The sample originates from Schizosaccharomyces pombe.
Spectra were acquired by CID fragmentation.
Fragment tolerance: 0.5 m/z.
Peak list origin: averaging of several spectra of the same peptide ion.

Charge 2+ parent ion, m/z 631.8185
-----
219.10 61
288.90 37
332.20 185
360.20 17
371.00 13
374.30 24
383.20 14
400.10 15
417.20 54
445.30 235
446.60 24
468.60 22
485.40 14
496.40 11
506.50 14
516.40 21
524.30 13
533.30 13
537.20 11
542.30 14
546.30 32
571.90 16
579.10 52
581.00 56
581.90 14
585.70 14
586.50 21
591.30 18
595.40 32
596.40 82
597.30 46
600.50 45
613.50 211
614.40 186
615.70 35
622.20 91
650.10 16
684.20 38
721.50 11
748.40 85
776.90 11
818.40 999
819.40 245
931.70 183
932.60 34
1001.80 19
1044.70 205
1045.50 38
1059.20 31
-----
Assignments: 818.40 = y8, 931.70 = y9, 1044.70 = y10, 596.40 = y11^2+, 219.10 = b2, 332.20 = b3, 445.30 = b4, 613.50 = b6, 546.30 = y5-NH3, 595.40 = b6-H2O, 417.20 = a4, 819.40 = y8 M+1, 932.60 = y9 M+1, 1045.50 = y10 M+1
Proposed peptides:
1. AM(+15.99)ILPASTEEGK | very strong, 99%
PTMs: oxidation on M2
Matched intensity: 70%
Backbone bonds with an ion: 5 of 11
Protein's organism: Schizosaccharomyces pombe
Order taken from the database: P5-A6, S7-K12